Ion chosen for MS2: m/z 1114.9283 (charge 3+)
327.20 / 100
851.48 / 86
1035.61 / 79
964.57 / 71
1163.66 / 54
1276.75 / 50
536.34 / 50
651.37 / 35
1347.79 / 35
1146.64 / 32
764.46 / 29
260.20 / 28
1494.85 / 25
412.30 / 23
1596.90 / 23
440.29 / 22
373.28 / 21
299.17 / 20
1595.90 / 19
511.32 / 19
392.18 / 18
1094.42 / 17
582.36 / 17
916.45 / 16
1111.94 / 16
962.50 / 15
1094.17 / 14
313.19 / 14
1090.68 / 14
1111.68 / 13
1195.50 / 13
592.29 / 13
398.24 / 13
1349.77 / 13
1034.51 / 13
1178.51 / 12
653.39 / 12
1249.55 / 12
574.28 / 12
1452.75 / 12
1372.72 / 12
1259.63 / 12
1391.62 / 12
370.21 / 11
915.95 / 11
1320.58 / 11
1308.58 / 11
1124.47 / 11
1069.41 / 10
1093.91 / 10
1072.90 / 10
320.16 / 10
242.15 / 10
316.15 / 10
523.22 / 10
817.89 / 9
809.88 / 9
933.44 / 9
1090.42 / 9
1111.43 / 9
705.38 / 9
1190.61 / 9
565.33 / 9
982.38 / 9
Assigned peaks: 260.20 = y2+ +LK; 373.28 = y3+ +L; 536.34 = y4+ +Y; 651.37 = y5+ +D; 764.46 = y6+ +L; 851.48 = y7+ +S; 964.57 = y8+ +L; 1035.61 = y9+ +A; 1163.66 = y10+ +Q; 1276.75 = y11+ +L; 1347.79 = y12+ +A; 1494.85 = y13+ +F; 1595.90 = y14+ +T; 327.20 = b3+ +LVN; 440.29 = b4+ +I; 511.32 = b5+ +A; 582.36 = b6+ +A; 653.39 = b7+ +A; 962.50 = b10+ +DGH; 1259.63 = b13+ +PAE; 1372.72 = b14+ +I; 817.89 = b16++ +M(+15.99)D; 1146.64 = y10-NH3+; 565.33 = b6-NH3+; 915.95 = b18-H2O++; 916.45 = b18-NH3++; 242.15 = int(LQ); 299.17 = int(NIA); 313.19 = int(ALQ); 316.15 = int(SLD); 320.16 = int(TFA); 370.21 = int(NIAA); 392.18 = int(LDY); 398.24 = int(VNIA); 1596.90 = y14+ 13C
Likeliest peptide: LVNIAAADGHPAEIM(+15.99)DLTFALQALSLDYLLK [99%]
PTMs: oxidation on M15
Elemental formula: C152H244N36O46S
Theoretical neutral mass: 3341.7581 Da
Precursor error: +1.5 ppm
Observed mass: 3341.763 Da
Order taken from the database: L1-N3, D8-H10, P11-E13, M15-D16, L30-K31

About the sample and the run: Biological source: Moorella thermoacetica ATCC 39073. Digestion enzyme: trypsin. Fragmentation by HCD; spectra measured on Exactive Plus.